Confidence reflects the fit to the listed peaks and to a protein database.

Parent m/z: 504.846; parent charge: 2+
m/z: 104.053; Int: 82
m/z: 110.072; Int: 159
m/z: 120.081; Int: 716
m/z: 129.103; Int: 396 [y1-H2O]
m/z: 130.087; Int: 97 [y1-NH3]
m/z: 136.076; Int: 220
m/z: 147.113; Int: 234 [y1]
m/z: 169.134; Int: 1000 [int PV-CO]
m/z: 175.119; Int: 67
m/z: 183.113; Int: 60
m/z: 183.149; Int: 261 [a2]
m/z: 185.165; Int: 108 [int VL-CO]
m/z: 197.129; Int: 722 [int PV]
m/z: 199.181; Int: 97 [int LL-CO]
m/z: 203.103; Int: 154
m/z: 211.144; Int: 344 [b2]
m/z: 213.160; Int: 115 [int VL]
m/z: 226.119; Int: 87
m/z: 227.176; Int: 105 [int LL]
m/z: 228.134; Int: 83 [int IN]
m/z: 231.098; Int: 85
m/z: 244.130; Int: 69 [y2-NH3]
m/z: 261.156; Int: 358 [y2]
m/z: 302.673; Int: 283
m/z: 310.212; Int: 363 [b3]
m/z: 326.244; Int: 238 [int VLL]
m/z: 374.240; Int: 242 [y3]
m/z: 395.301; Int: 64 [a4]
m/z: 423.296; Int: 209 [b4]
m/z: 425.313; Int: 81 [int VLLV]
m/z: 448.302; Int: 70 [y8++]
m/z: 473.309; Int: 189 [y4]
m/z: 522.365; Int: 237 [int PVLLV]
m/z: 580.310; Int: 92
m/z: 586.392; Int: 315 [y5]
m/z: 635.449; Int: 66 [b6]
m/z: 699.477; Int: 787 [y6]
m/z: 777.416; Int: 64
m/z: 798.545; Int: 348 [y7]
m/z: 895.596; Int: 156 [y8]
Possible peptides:
#1 IPVLLVINK | 99%
Chemical formula: C49H89N11O11
Calculated monoisotopic mass: 1007.6743 Da
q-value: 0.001

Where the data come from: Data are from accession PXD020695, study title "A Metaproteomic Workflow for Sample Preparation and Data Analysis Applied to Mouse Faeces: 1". Conditions of this sample: organism: mouse gut metagenome; material: faeces. Protease for the digest: trypsin. The instrument was Q Exactive HF, and the fragmentation method was HCD.